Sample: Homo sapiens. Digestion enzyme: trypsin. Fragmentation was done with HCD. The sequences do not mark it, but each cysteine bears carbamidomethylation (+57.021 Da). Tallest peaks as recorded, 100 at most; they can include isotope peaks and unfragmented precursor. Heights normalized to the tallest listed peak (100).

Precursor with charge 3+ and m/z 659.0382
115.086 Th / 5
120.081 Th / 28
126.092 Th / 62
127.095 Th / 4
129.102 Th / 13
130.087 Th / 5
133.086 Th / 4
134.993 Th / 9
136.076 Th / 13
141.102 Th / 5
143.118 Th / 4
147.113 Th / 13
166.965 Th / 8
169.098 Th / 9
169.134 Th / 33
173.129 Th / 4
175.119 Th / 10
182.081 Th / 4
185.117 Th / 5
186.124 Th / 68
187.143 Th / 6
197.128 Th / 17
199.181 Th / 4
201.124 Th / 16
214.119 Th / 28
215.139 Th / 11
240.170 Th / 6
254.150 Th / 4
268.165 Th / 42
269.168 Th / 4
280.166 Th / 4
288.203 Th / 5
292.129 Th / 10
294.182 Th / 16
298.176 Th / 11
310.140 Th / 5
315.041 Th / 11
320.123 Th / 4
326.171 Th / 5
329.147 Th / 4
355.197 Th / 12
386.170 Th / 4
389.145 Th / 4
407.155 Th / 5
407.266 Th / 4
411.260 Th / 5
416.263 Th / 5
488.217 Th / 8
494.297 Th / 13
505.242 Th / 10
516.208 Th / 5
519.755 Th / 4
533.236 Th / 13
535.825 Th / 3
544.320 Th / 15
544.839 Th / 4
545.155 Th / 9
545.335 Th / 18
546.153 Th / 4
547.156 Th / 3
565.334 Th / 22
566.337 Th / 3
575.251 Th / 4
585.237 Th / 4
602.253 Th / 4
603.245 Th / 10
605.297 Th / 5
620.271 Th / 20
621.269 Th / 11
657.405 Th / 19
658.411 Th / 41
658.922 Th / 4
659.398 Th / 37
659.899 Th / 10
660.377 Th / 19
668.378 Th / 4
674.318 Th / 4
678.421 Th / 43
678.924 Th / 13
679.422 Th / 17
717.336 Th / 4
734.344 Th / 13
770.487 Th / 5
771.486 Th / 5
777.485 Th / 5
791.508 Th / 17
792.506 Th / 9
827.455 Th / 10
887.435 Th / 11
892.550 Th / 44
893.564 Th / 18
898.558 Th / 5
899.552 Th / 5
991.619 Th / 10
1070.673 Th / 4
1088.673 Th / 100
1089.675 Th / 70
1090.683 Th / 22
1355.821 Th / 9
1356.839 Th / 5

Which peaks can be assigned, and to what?
* 120.08 = imm. F
* 126.09 = imm. K(ac)-NH3
* 127.10 = imm. K(ac)-NH3 13C
* 129.10 = y1-H2O
* 130.09 = y1-NH3
* 143.12 = imm. K(ac)
* 147.11 = y1
* 169.13 = int PV-CO
* 173.13 = int VT-CO
* 186.12 = a2
* 187.14 = int TL-CO
* 197.13 = int PV
* 201.12 = int VT
* 214.12 = b2
* 215.14 = int TL
* 240.17 = int PK[Acetyl]-CO
* 268.17 = int PK[Acetyl]
* 269.17 = int PK[Acetyl] 13C
* 280.17 = int PVT-H2O
* 292.13 = int GFS
* 294.18 = y2
* 298.18 = int PVT
* 320.12 = int DGF
* 329.15 = b3
* 355.20 = int SPK[Acetyl]
* 386.17 = b4
* 407.16 = int DGFS
* 407.27 = y3
* 411.26 = int PVTL
* 494.30 = y4
* 505.24 = a5
* 516.21 = b5-NH3
* 533.24 = b5
* 544.84 = y10++
* 565.33 = y5
* 566.34 = y5 13C
* 602.25 = b6-H2O
* 603.25 = b6-NH3
* 620.27 = b6
* 621.27 = b6 13C
* 678.42 = y6
* 679.42 = y6 13C
* 791.51 = y7
* 792.51 = y7 13C
* 887.44 = b8
* 892.55 = y8
* 991.62 = y9
* 1070.67 = y10-H2O
* 1088.67 = y10
* 1089.68 = y10 13C
* 1090.68 = y10 13C2
* 1355.82 = y12

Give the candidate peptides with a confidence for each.
NVDGFSPK[Acetyl]PVTLLASLFK [99%]